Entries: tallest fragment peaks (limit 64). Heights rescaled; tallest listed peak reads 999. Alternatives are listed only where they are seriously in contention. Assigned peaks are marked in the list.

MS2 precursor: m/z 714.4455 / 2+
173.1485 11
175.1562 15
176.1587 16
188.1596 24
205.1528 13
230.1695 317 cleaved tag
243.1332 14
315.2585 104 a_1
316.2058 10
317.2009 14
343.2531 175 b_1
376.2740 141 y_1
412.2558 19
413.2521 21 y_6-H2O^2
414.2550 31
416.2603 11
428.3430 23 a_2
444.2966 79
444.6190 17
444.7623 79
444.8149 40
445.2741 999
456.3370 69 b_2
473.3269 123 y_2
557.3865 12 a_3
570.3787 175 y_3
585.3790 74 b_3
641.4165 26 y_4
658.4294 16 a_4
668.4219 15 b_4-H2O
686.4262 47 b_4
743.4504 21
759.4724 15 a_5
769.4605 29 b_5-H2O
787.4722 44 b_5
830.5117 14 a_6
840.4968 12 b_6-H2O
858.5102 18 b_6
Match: [+229.1629]-LIETTAPPK[+229.1629]
Match confidence: 0.99
Alternatives: none close
Elemental formula: C60[13C]8H116N12[15N]2O18
Calculated mass: 1426.8801 Da
Error: -2.6 ppm
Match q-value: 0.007
Taxon: Sparus aurata
Measured neutral mass: 1426.876 Da

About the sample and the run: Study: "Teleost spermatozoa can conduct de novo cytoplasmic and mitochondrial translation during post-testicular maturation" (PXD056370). Taxon: Sparus aurata. Protease for the digest: trypsin. Fragment ions were generated by HCD.